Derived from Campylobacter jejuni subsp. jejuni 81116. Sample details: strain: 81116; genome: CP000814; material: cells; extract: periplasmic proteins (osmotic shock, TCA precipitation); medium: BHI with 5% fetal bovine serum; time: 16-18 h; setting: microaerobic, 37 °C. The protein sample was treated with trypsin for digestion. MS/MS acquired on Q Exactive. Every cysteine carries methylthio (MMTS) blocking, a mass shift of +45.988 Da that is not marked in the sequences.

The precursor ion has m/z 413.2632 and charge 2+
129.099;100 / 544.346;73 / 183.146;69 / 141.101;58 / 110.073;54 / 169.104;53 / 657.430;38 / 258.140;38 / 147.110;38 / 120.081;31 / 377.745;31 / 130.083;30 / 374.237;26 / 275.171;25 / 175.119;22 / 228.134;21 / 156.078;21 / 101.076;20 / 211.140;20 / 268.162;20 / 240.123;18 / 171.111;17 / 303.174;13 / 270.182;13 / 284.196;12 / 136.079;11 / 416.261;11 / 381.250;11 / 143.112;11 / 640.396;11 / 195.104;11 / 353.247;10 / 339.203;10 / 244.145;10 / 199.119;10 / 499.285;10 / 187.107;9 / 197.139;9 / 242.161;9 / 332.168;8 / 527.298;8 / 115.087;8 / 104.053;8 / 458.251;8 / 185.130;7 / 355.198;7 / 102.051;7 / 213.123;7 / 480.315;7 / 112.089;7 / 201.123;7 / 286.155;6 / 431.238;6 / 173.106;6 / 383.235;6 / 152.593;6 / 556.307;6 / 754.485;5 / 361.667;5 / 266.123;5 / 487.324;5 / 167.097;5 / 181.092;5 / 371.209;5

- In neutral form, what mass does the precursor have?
  824.512 Da, which is the difference m/z − 1.00728 multiplied by 2.

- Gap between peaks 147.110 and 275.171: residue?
  It works out to 128.061, which fits glutamine (Q) (residue mass 128.059).

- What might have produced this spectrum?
  APIGIVQK - near certain, 99%

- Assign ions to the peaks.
  a2 at 141.101, y1 at 147.110, internal GIV at 270.182, y2 at 275.171, internal IGI at 284.196, b4 at 339.203, y3 at 374.237, y7^2+ at 377.745, internal PIGI at 381.250, internal PIGIV at 480.315, y4 at 487.324, y5 at 544.346, y6 at 657.430, y7 at 754.485

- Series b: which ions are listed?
  b4.

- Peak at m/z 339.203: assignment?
  At m/z 339.203 the ion is b4, which denotes the first 4 residues (APIG), charge 1+.

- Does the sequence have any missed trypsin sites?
  Zero.